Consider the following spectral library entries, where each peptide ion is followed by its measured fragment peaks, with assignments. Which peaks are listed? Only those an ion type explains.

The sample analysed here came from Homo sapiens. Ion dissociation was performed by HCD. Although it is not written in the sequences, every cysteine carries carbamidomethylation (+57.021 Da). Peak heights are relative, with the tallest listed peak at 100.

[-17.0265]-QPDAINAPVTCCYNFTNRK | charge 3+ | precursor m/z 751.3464
m/z 129.1024 (I=5.36) = y1-H2O+
m/z 130.0862 (I=5.07) = y1-NH3+
m/z 133.0433 (I=6.46) = Imm-C(cam)
m/z 136.0755 (I=6.43) = Imm-Y
m/z 141.1020 (I=1.67) = int. AP-CO
m/z 147.1125 (I=5.73) = y1+
m/z 158.0925 (I=9.66) = int. NA-CO
m/z 159.0762 (I=4.76) = int. DA-CO
m/z 169.0966 (I=5.30) = int. AP
m/z 169.1336 (I=26.10) = int. PV-CO
m/z 181.0971 (I=6.97) = a2+
m/z 186.0870 (I=6.03) = int. NA
m/z 187.0713 (I=2.34) = int. DA
m/z 197.1288 (I=13.89) = int. PV
m/z 209.0921 (I=54.64) = b2+
m/z 228.1345 (I=2.64) = int. IN
m/z 262.0854 (I=2.40) = int. TC
m/z 278.1150 (I=2.25) = int. YN
m/z 280.1644 (I=2.69) = int. PVT-H2O
m/z 283.1400 (I=7.53) = int. NAP
m/z 296.1231 (I=6.91) = a3+
m/z 298.1755 (I=8.91) = int. PVT
m/z 299.1714 (I=1.75) = int. AIN
m/z 324.1188 (I=100.00) = b3+
m/z 367.1608 (I=24.89) = a4+
m/z 395.1562 (I=33.57) = b4+
m/z 400.2321 (I=1.79) = y3-NH3+
m/z 417.2596 (I=2.01) = y3+
m/z 480.2452 (I=6.80) = a5+
m/z 508.2383 (I=2.94) = b5+
m/z 518.3043 (I=8.64) = y4+
m/z 665.3713 (I=5.70) = y5+
m/z 682.2958 (I=4.90) = y10++
m/z 693.3190 (I=2.28) = b7+
m/z 771.3442 (I=1.69) = y12-H2O++
m/z 779.4166 (I=8.86) = y6+
m/z 780.3577 (I=7.76) = y12++
m/z 942.4771 (I=6.15) = y7+
m/z 1102.5167 (I=9.06) = y8+
m/z 1262.5344 (I=7.57) = y9+
m/z 1363.5872 (I=14.09) = y10+
Confidence in the match: very strong

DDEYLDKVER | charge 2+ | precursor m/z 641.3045
m/z 136.0766 (I=31.64) = Imm-Y
m/z 175.1202 (I=44.85) = y1+
m/z 203.0673 (I=24.18) = a2+
m/z 213.0517 (I=4.04) = b2-H2O+
m/z 229.1183 (I=3.03) = int. LD
m/z 231.0625 (I=67.14) = b2+
m/z 244.1307 (I=10.19) = int. DK
m/z 245.0795 (I=4.84) = int. DE
m/z 265.1205 (I=9.56) = int. EY-CO
m/z 293.1147 (I=5.09) = int. EY
m/z 304.1617 (I=21.72) = y2+
m/z 332.1096 (I=3.63) = a3+
m/z 342.0948 (I=12.99) = b3-H2O+
m/z 360.1053 (I=65.77) = b3+
m/z 380.2222 (I=4.82) = y6++
m/z 392.1819 (I=3.05) = int. YLD
m/z 403.2311 (I=30.18) = y3+
m/z 461.7573 (I=26.81) = y7++
m/z 514.3004 (I=10.30) = y4-NH3+
m/z 517.2767 (I=23.11) = y8-H2O++
m/z 523.1689 (I=17.19) = b4+
m/z 526.2815 (I=4.34) = y8++
m/z 531.3279 (I=93.36) = y4+
m/z 583.7911 (I=4.18) = y9++
m/z 629.3298 (I=5.99) = y5-NH3+
m/z 646.3557 (I=95.61) = y5+
m/z 742.4158 (I=5.72) = y6-NH3+
m/z 759.4387 (I=100.00) = y6+
m/z 922.5061 (I=50.83) = y7+
m/z 1033.5372 (I=4.05) = y8-H2O+
m/z 1051.5486 (I=11.30) = y8+
Confidence in the match: very strong

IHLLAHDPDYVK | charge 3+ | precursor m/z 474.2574
m/z 110.0709 (I=80.03) = Imm-H
m/z 129.1019 (I=43.53) = y1-H2O+
m/z 130.0860 (I=42.97) = y1-NH3+
m/z 136.0755 (I=46.80) = Imm-Y
m/z 147.1125 (I=56.84) = y1+
m/z 181.1079 (I=8.13) = int. AH-CO
m/z 199.1801 (I=43.60) = int. LL-CO
m/z 209.1030 (I=9.14) = int. AH
m/z 213.0865 (I=31.98) = int. DP
m/z 223.1549 (I=50.24) = a2+
m/z 227.1751 (I=15.86) = int. LL
m/z 246.1807 (I=32.76) = y2+
m/z 251.1497 (I=100.00) = b2+
m/z 253.0926 (I=24.43) = int. HD
m/z 311.1648 (I=10.83) = y5++
m/z 322.1872 (I=8.09) = int. LAH
m/z 324.1292 (I=16.67) = int. AHD
m/z 328.1130 (I=15.27) = int. DPD
m/z 346.2229 (I=12.15) = b3-H2O+
m/z 364.2334 (I=40.09) = b3+
m/z 376.1494 (I=49.12) = int. PDY
m/z 400.7236 (I=13.09) = b7++
m/z 409.2434 (I=18.48) = y3+
m/z 435.2703 (I=44.46) = int. HLLA
m/z 436.5620 (I=10.91) = y11+++
m/z 437.2094 (I=29.71) = y7++
m/z 465.1712 (I=7.11) = int. HDPD
m/z 491.1765 (I=8.39) = int. DPDY
m/z 506.7629 (I=15.95) = b9++
m/z 524.2686 (I=7.43) = y4+
m/z 529.2670 (I=7.29) = y9++
m/z 548.3538 (I=18.71) = b5+
m/z 621.3229 (I=84.57) = y5+
m/z 736.3494 (I=19.12) = y6+
m/z 873.4056 (I=8.11) = y7+
m/z 944.4459 (I=10.30) = y8+
m/z 1057.5303 (I=8.23) = y9+
Confidence in the match: very strong

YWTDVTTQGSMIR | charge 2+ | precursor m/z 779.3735
m/z 136.0757 (I=51.56) = Imm-Y
m/z 159.0918 (I=27.98) = Imm-W
m/z 175.1191 (I=24.15) = y1+
m/z 201.1230 (I=6.37) = int. VT
m/z 217.0820 (I=6.62) = int. TD
m/z 316.1497 (I=7.98) = int. TDV
m/z 322.1549 (I=66.50) = a2+
m/z 350.1499 (I=33.84) = b2+
m/z 403.1606 (I=9.04) = int. WTD
m/z 419.2426 (I=4.54) = y3+
m/z 451.1966 (I=6.70) = b3+
m/z 506.2756 (I=5.68) = y4+
m/z 563.2966 (I=23.38) = y5+
m/z 566.2265 (I=8.91) = b4+
m/z 674.3326 (I=6.57) = y6-NH3+
m/z 691.3580 (I=11.61) = y6+
m/z 774.3967 (I=5.24) = y7-H2O+
m/z 792.4047 (I=29.00) = y7+
m/z 893.4502 (I=93.80) = y8+
m/z 992.5197 (I=40.89) = y9+
m/z 1107.5468 (I=33.23) = y10+
m/z 1208.5935 (I=100.00) = y11+
m/z 1394.6781 (I=5.08) = y12+
Confidence in the match: very strong